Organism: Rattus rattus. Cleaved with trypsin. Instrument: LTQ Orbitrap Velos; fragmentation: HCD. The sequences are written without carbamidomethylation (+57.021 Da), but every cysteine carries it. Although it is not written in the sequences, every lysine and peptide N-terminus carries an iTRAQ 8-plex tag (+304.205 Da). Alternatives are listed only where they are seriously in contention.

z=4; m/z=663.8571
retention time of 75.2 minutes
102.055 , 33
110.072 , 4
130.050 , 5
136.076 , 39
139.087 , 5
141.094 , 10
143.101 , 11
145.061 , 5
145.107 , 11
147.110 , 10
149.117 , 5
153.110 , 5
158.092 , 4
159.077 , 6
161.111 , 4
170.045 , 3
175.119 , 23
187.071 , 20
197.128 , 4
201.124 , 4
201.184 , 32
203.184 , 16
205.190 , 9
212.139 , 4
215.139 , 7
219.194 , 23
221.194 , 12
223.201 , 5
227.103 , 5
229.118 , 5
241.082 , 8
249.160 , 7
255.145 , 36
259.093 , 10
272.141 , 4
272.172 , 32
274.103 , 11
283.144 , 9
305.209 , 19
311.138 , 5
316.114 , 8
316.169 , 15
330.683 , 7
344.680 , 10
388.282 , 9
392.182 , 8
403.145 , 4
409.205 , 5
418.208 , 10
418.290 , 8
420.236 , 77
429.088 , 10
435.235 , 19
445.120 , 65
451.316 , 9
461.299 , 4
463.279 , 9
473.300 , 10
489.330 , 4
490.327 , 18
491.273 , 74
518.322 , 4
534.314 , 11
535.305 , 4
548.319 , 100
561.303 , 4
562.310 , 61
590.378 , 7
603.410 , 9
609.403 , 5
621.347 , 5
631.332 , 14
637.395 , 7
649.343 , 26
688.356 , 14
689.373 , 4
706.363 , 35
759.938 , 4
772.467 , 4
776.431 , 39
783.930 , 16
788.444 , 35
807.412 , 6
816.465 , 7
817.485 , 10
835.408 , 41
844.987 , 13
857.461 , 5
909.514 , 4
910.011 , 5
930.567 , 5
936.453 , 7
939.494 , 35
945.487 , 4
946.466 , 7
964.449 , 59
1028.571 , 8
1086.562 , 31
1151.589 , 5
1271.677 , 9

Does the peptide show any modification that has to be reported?
No modifications to list.

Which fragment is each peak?
175.12: y1
272.17: y2
435.24: y3
548.32: y4
776.43: y6
939.49: y7
1086.56: y8
759.94: y9++
788.44: y10++
844.99: y11++
909.51: y12++
420.24: b1
491.27: b2
562.31: b3
649.34: b4
706.36: b5
835.41: b6
964.45: b7
783.93: b10++
857.46: b11++
158.09: y1-NH3
255.15: y2-NH3
418.21: y3-NH3
631.33: b4-H2O
688.36: b5-H2O
463.28: a2
534.31: a3
621.35: a4
807.41: a6
936.45: a7
145.06: internal SG
159.08: internal AS
187.07: internal GE
201.12: internal LD-CO
229.12: internal LD
241.08: internal EE-H2O
259.09: internal EE
274.10: internal SGE
283.14: internal FY-CO
311.14: internal FY
316.11: internal GEE
392.18: internal YLD
403.15: internal SGEE
490.33: internal GK
603.41: internal IGK
637.40: internal GKF
102.06: imm(E)
136.08: imm(Y)
305.21: tag ion
910.01: y12++ isotope

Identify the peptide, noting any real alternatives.
DAASGEEIGKFYLDLYPR (high)

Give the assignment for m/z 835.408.
mz=835.408; ion=b6; description=the first 6 residues (DAASGE), charge 1+

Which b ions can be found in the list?
b1, b2, b3, b4, b5, b6, b7, b10 and b11.

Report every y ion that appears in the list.
y1, y2, y3, y4, y6, y7, y8, y9, y10, y11 and y12.